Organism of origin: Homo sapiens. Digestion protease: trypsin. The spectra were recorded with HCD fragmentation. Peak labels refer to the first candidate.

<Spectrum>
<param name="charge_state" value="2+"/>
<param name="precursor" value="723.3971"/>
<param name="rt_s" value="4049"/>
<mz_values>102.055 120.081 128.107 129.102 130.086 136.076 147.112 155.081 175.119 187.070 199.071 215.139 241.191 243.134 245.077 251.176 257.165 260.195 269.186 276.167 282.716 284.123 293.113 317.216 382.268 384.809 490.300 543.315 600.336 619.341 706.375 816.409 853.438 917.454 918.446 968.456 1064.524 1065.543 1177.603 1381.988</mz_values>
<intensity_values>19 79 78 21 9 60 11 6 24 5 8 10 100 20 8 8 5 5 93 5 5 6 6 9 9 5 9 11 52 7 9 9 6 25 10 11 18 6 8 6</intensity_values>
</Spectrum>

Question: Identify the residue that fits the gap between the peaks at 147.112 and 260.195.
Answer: The difference is 113.083, which corresponds to leucine or isoleucine (L/I), residue mass 113.084.

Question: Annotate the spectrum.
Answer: 102.055 = imm E; 120.081 = imm F; 128.107 = a1; 129.102 = y1-18; 130.086 = y1-17; 147.112 = y1; 155.081 = int GP; 187.070 = int EG; 241.191 = a2; 251.176 = b2-18; 260.195 = y2; 269.186 = b2; 284.123 = int GPE; 317.216 = y3; 382.268 = b3; 543.315 = y5; 600.336 = y6; 816.409 = y8; 917.454 = y9; 1064.524 = y10; 1177.603 = y11

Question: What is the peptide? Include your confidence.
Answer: {"[+42.0106]-ILLFTTDGPEGLK": "near certain"}

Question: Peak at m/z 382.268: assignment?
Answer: The signal at m/z 382.268 is annotated b3: the first 3 residues (ILL), charge 1+.

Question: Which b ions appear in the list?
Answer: b2 and b3.

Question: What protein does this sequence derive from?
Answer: Beta-galactosidase-1-like protein (GLB1L, Q6UWU2), residues 213 to 225.

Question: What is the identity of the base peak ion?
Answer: m/z 241.191 is identified as a2, representing the first 2 residues (IL), charge 1+, minus CO.